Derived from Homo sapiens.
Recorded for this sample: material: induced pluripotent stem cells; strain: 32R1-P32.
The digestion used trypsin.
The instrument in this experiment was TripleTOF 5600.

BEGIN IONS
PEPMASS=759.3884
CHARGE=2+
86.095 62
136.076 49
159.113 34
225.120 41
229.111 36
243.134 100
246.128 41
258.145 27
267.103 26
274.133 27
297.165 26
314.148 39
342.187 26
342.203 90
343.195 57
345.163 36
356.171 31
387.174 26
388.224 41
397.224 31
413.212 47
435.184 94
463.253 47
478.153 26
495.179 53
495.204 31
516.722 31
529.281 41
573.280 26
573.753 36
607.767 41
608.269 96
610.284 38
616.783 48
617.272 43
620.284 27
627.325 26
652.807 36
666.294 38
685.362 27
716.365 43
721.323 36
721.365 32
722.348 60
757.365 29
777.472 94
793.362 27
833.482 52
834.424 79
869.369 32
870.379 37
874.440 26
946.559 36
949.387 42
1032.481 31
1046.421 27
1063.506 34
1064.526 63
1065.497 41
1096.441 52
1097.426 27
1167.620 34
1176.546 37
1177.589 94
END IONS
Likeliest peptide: (ac)-SLVLNDLLIC(cam)C(cam)R - very strong, 99%
Modified residues: acetylation on the N-terminus, carbamidomethylation on C10 and carbamidomethylation on C11; Monoisotopic mass: 1516.7742 Da; Bond coverage: 6 of 11; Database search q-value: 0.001; Measured neutral mass: 1516.762 Da; Order not shown by the fragments: S1-L2, N5-D6, C10-R12
What each peak is:
y3: 495.18
y4: 608.27
y6: 834.42
y8: 1063.51
b2: 243.13
b3: 342.20
y3-NH3: 478.15
b2-H2O: 225.12
immonium L/I: 86.10